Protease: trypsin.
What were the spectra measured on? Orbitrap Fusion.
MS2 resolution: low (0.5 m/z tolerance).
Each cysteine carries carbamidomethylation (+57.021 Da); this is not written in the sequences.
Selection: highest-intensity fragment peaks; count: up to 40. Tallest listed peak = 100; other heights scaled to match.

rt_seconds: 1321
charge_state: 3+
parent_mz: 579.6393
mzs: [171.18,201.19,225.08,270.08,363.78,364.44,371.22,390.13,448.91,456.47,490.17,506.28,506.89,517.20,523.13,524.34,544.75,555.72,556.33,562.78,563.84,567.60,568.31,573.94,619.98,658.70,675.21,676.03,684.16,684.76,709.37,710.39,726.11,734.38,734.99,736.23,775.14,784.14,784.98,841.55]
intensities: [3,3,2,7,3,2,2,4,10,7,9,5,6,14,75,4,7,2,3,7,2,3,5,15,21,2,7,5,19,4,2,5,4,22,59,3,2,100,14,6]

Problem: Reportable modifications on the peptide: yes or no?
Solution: No modification to report.

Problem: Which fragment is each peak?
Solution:
y15 2+: 784.14
y15 3+: 523.13
y14 2+: 734.38
y12 2+: 619.98
y13 2+: 684.16
y15-H2O 3+ or y15-NH3 3+: 517.20
y9 2+: 448.91
y14 3+: 490.17
b3: 270.08
y11 2+: 562.78
y4: 390.13

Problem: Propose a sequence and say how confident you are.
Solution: AVVTQNIDGLHQAAGSR
Probability: 99%
Also possible: -

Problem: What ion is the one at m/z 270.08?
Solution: The peak at m/z 270.08 belongs to b3, i.e. the first 3 residues (AVV), charge 1+.

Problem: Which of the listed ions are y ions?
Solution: y4, y9, y11, y12, y13, y14 and y15.

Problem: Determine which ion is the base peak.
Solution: At m/z 784.14 the ion is y15 2+, which denotes the last 15 residues (VTQNIDGLHQAAGSR), charge 2+.

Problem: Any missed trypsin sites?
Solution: Zero missed sites.